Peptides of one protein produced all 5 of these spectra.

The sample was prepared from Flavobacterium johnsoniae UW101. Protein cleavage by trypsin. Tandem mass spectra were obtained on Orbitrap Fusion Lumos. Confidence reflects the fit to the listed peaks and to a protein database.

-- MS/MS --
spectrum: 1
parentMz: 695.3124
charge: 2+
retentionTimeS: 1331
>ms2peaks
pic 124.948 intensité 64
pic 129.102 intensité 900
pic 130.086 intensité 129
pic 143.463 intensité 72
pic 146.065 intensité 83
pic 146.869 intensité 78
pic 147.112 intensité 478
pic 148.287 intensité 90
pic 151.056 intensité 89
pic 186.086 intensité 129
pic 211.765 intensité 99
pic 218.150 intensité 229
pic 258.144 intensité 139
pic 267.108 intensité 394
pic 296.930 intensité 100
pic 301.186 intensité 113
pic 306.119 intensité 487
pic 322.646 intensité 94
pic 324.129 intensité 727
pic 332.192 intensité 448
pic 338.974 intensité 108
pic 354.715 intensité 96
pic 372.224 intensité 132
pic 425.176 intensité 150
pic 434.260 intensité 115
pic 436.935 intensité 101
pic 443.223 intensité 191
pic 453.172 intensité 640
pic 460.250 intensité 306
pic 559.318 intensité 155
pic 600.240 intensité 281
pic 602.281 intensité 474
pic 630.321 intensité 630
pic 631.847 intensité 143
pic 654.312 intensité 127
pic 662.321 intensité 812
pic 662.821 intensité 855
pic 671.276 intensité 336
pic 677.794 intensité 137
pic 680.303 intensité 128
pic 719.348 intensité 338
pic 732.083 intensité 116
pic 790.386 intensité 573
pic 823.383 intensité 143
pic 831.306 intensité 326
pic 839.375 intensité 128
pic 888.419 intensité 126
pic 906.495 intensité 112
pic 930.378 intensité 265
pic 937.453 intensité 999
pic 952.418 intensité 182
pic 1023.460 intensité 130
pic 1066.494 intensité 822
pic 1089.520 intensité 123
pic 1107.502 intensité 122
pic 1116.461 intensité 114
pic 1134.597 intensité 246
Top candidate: GEHEFAC(+57.02)VQGQK (99%)
What each peak is:
129.102  y1-H2O
130.086  y1-NH3
147.112  y1
186.086  int. QG
258.144  y2-NH3
267.108  int. EH
306.119  b3-H2O
324.129  b3
332.192  y3
425.176  a4
443.223  y4-NH3
453.172  b4
460.250  y4
559.318  y5
600.240  b5
602.281  y10++
671.276  b6
719.348  y6
790.386  y7
831.306  b7
930.378  b8
937.453  y8
1066.494  y9

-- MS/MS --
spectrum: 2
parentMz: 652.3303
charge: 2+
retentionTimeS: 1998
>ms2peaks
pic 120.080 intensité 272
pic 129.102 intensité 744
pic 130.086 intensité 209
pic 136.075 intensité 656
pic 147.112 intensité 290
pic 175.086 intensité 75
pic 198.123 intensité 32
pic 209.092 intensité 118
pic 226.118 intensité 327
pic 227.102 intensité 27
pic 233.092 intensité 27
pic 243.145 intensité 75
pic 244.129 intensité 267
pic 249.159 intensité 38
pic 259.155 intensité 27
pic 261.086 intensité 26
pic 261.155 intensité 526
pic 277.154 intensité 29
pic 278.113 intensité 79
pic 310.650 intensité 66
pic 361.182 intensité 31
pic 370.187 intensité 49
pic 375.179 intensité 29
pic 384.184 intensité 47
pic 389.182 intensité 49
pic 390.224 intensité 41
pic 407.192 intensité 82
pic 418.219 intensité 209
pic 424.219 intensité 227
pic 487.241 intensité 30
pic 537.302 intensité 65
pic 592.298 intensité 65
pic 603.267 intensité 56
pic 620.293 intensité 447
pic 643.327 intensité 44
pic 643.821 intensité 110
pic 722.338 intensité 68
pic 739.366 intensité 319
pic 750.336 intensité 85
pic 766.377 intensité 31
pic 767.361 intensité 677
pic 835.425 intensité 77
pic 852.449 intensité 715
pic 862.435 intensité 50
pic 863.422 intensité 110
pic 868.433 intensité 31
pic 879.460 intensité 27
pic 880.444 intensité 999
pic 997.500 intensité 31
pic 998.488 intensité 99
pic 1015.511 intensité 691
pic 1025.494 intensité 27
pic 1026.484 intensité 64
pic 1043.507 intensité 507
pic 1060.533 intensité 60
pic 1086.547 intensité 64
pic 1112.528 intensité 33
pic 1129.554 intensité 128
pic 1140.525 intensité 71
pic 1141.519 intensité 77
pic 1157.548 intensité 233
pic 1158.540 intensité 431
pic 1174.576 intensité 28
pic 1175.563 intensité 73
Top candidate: RFNW(+15.99)FLYNK (90%)
What each peak is:
120.080  immonium F
129.102  y1-H2O
130.086  y1-NH3
136.075  immonium Y
147.112  y1
243.145  y2-H2O
244.129  y2-NH3
249.159  int. LY-CO
261.155  y2
277.154  int. LY
278.113  int. YN
310.650  b4++
375.179  b5-H2O++
384.184  b5++
390.224  a3
407.192  y3-NH3
418.219  b3
424.219  y3
537.302  y4
592.298  a4
603.267  b4-NH3
620.293  b4
643.327  p-H2O++
643.821  p-NH3++
739.366  a5
750.336  b5-NH3
767.361  b5
852.449  a6
862.435  b6-H2O
863.422  b6-NH3
880.444  b6
1015.511  a7
1025.494  b7-H2O
1026.484  b7-NH3
1043.507  b7
1129.554  a8
1140.525  b8-NH3
1141.519  b8-NH3 isotope
1157.548  b8

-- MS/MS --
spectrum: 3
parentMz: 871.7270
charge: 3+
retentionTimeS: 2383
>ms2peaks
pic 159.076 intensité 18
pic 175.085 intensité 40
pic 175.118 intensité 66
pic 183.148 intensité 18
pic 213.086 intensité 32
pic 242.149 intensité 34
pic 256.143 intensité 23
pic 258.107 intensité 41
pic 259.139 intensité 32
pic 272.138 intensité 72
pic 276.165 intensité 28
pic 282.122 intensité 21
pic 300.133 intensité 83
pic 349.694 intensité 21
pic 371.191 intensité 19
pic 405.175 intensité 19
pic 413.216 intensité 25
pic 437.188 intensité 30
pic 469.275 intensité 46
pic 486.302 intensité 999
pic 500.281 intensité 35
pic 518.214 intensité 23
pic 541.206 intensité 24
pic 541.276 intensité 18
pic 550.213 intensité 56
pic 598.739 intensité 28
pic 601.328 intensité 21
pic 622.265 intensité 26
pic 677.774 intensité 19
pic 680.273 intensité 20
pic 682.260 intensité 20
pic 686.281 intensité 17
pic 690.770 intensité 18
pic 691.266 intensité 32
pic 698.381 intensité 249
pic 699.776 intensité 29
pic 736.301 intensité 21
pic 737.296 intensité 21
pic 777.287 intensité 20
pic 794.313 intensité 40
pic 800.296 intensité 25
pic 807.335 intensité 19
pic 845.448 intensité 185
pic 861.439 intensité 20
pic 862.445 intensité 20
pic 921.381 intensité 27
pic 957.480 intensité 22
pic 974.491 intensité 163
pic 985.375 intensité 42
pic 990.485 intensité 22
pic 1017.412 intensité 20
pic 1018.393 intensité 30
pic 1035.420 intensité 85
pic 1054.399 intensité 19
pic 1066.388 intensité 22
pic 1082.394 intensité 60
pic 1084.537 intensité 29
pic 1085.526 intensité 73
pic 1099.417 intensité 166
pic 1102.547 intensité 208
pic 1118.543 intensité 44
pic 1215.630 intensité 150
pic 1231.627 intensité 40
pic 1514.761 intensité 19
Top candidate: TGM(+15.99)GDGQHANNPW(+15.99)LQEFPDPITR (85%)
What each peak is:
159.076  b2
175.118  y1
213.086  int. PD
242.149  int. LQ
258.107  int. QE
259.139  y2-NH3
272.138  int. PW(+15.99)-CO
276.165  y2
300.133  int. PW(+15.99)
349.694  y6++
371.191  int. LQE
405.175  int. QEF
413.216  int. PW(+15.99)L
437.188  int. HANN
469.275  y4-NH3
486.302  y4
541.206  b11-H2O++
541.276  int. PW(+15.99)LQ
550.213  b11++
598.739  b12++
601.328  y5
690.770  b13-H2O++
691.266  b13-NH3++
698.381  y6
699.776  b13++
736.301  b8-CH4SO
800.296  b8
807.335  b9-CH4SO
845.448  y7
921.381  b10-CH4SO
974.491  y8
985.375  b10
1035.420  b11-CH4SO
1082.394  b11-NH3
1084.537  y9-H2O
1085.526  y9-NH3
1099.417  b11
1102.547  y9
1215.630  y10
1514.761  y12

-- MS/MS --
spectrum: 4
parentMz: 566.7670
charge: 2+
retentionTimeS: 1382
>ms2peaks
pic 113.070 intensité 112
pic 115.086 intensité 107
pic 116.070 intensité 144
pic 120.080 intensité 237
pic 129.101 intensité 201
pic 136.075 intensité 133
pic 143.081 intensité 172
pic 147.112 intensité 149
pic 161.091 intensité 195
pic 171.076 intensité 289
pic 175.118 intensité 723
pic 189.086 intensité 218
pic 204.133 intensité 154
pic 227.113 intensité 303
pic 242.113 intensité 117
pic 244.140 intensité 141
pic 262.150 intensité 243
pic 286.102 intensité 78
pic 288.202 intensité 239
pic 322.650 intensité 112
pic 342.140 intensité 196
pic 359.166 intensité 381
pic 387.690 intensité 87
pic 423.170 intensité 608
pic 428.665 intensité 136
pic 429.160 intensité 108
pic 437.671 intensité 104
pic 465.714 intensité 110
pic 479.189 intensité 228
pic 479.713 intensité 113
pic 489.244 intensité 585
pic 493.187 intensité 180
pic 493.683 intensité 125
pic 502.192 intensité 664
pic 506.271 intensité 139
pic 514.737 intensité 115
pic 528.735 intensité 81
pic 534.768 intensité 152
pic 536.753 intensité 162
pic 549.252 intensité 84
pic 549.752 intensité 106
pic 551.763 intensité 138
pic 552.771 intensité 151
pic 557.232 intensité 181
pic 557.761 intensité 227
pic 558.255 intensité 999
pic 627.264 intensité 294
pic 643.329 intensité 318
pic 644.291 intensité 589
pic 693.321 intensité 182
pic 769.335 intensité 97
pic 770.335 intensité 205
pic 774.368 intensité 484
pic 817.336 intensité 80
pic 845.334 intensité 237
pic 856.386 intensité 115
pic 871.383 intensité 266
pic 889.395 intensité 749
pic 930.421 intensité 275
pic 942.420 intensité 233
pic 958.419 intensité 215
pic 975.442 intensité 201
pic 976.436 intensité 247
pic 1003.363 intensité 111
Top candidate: SRDMHW(+31.99)LR (90%)
What each peak is:
175.118  y1
227.113  b2-NH3
244.140  b2
288.202  y2
342.140  b3-NH3
359.166  b3
387.690  y5++
423.170  b6++
479.713  b7++
489.244  y3-NH3
506.271  y3
514.737  y7-NH3++
557.761  p-H2O++
558.255  p-NH3++
627.264  b5
643.329  y4
774.368  y5
817.336  a6
845.334  b6
871.383  y6-H2O
889.395  y6
930.421  a7
958.419  b7

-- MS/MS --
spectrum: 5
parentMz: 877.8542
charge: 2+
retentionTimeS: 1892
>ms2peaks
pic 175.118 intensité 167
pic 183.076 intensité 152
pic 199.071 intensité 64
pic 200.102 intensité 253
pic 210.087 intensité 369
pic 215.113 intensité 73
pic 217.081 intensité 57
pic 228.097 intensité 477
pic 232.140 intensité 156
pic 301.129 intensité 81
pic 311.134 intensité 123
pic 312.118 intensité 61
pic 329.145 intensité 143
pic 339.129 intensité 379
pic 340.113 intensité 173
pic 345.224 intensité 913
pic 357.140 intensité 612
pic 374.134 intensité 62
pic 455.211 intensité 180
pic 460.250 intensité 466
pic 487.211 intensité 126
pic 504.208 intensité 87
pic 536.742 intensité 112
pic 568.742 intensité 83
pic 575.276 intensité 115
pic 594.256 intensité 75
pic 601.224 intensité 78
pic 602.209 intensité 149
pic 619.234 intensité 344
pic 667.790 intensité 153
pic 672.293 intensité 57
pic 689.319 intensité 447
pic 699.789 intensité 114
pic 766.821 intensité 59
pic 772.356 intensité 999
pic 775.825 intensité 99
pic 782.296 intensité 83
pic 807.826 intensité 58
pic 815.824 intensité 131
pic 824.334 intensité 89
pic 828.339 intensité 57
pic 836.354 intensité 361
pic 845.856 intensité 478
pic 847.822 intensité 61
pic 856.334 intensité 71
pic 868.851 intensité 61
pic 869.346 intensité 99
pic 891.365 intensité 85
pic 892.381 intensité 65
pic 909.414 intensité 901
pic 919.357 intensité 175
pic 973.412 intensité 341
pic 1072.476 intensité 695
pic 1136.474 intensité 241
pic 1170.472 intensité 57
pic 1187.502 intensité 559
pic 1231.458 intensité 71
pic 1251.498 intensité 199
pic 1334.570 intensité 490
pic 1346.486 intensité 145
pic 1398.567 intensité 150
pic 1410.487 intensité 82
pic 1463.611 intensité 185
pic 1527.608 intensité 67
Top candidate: (+26.02)-NSEFDYHM(+15.99)NDDLGR (90%)
What each peak is:
175.118  y1
199.071  int. SE-H2O
200.102  a2
210.087  b2-H2O
215.113  y2-NH3
217.081  int. SE
228.097  b2
232.140  y2
301.129  int. YH
329.145  a3
339.129  b3-H2O
340.113  b3-NH3
345.224  y3
357.140  b3
455.211  y8-CH4SO++
460.250  y4
487.211  y8++
504.208  b4
536.742  y9-CH4SO++
568.742  y9++
575.276  y5
601.224  b5-H2O
602.209  b5-NH3
619.234  b5
667.790  y11-CH4SO++
672.293  y6-NH3
689.319  y6
699.789  y11++
772.356  y7-CH4SO
775.825  y13-CH4SO++
782.296  b6
807.826  y13++
836.354  y7
845.856  p-CH4SO++
868.851  p-H2O++
869.346  p-NH3++
891.365  a7
909.414  y8-CH4SO
919.357  b7
973.412  y8
1072.476  y9-CH4SO
1136.474  y9
1187.502  y10-CH4SO
1231.458  b10-CH4SO
1251.498  y10
1334.570  y11-CH4SO
1346.486  b11-CH4SO
1398.567  y11
1410.487  b11
1463.611  y12-CH4SO
1527.608  y12

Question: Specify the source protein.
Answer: 4Fe-4S ferredoxin, iron-sulfur binding domain protein (Fjoh_1635, A5FJF2).

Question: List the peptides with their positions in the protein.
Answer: TGMGDGQHANNPWLQEFPDPITR (562-584), GEHEFACVQGQK (686-697), SRDMHWLR (790-797), RFNWFLYNK (895-903), NSEFDYHMNDDLGR (904-917).

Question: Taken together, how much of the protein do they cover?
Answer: Out of 1019 residues, 66; that is 6%.